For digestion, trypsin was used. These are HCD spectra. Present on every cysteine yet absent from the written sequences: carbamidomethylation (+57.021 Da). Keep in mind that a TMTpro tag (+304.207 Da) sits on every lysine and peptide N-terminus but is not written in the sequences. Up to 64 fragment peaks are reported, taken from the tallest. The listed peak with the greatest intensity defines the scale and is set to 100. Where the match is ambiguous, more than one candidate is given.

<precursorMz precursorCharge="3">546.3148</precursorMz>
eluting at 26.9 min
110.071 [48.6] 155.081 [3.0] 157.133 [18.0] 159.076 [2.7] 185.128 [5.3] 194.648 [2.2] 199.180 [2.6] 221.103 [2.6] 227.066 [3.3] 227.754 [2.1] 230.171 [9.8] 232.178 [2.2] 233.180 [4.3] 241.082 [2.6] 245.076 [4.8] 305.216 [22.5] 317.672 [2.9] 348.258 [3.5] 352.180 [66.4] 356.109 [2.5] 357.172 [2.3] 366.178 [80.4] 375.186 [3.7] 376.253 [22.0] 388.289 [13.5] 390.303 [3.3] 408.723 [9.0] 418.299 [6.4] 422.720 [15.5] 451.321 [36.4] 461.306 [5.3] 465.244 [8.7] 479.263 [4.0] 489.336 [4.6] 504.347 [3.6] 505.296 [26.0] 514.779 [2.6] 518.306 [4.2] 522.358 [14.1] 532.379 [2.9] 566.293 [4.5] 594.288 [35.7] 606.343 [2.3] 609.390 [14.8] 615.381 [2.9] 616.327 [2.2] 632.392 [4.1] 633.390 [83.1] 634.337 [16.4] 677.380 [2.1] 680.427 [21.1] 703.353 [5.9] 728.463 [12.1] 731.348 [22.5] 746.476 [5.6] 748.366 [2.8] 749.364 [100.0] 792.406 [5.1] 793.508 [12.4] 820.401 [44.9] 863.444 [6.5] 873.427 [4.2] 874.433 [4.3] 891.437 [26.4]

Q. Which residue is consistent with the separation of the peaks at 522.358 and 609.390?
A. Delta = 87.032; match: serine (S) (residue mass 87.032).

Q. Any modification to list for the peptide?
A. No modification to report.

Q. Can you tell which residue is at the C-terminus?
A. Lysine, symbol K.

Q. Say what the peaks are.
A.
m/z 451.321: y1 +K
m/z 522.358: y2 +A
m/z 609.390: y3 +S
m/z 680.427: y4 +A
m/z 793.508: y5 +L
m/z 465.244: b1 +C
m/z 594.288: b2 +E
m/z 731.348: b3 +H
m/z 366.178: b3^2
m/z 422.720: b4^2 +L
m/z 479.263: b5^2 +L
m/z 514.779: b6^2 +A
m/z 504.347: y2-H2O
m/z 357.172: b3-H2O^2
m/z 566.293: a2
m/z 703.353: a3
m/z 110.071: immonium H
m/z 305.216: tag ion

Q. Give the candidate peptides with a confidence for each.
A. CEHLLASAK
Confidence in the match: firm

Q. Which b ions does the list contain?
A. b1, b2, b3, b4, b5 and b6.

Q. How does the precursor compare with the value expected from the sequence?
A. A theoretical m/z of 546.3161 puts the error at -2.3 ppm.

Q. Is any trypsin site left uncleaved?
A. No, none.

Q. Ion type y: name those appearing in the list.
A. y1, y2, y3, y4 and y5.